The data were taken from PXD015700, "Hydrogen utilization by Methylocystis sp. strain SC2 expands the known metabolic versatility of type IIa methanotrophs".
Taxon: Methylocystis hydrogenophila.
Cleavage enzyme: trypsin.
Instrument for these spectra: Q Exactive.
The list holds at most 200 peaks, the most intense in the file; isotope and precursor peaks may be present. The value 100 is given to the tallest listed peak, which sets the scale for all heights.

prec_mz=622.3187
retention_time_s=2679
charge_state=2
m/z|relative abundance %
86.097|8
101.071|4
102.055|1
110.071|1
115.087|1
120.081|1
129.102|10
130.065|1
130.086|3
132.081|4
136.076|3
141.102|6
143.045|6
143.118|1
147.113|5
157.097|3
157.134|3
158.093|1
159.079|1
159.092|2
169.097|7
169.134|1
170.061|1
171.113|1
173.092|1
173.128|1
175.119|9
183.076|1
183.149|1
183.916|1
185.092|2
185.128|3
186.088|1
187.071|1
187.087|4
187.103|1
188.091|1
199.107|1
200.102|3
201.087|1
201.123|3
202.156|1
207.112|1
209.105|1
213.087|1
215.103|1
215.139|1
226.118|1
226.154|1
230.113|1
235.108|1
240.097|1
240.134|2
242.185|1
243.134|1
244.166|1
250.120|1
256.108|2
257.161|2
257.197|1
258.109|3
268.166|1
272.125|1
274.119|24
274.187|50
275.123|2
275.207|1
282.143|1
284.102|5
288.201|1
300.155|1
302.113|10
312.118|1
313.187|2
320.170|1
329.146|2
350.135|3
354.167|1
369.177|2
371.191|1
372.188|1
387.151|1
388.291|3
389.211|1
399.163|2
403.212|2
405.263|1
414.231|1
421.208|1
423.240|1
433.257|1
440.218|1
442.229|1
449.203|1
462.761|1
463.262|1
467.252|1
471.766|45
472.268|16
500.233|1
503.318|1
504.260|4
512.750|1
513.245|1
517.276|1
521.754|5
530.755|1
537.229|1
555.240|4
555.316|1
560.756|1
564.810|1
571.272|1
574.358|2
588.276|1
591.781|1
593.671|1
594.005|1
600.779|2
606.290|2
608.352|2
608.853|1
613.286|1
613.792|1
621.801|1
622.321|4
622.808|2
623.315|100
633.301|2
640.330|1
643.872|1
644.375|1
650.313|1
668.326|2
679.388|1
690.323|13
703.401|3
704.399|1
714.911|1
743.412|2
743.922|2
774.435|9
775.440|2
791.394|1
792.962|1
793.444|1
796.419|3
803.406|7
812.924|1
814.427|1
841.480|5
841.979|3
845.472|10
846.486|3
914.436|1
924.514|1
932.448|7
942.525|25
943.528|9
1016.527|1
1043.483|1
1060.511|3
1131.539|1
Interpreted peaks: 147.113 is y1 +K, 275.207 is y2 +K, 388.291 is y3 +L, 503.318 is y4 +D, 574.358 is y5 +A, 703.401 is y6 +E, 774.435 is y7 +A, 845.472 is y8 +A, 423.240 is y8++, 942.525 is y9 +P, 471.766 is y9++, 564.810 is y10++ +W, 302.113 is b2 +DW, 399.163 is b3 +P, 129.102 is y1-H2O, 130.086 is y1-NH3, 257.197 is y2-H2O, 414.231 is y8-H2O++, 924.514 is y9-H2O, 462.761 is y9-H2O++, 284.102 is b2-H2O, 274.119 is a2, 622.321 is precursor++, 240.134 is internal PAA, 272.125 is internal AAE, 300.155 is internal ADL, 369.177 is internal PAAE, 387.151 is internal AEAD, 555.240 is internal PAAEAD, 86.097 is immonium L/I, 102.055 is immonium E, 159.092 is immonium W, 275.123 is a2 isotope, 463.262 is y9-H2O++ isotope, 472.268 is y9++ isotope, 704.399 is y6 isotope, 775.440 is y7 isotope, 943.528 is y9 isotope
Candidate peptides:
* DWPAAEADLKK (99%)
Molecular formula: C56H86N14O18
Error: -1.3 ppm
Share of listed intensity explained: 38%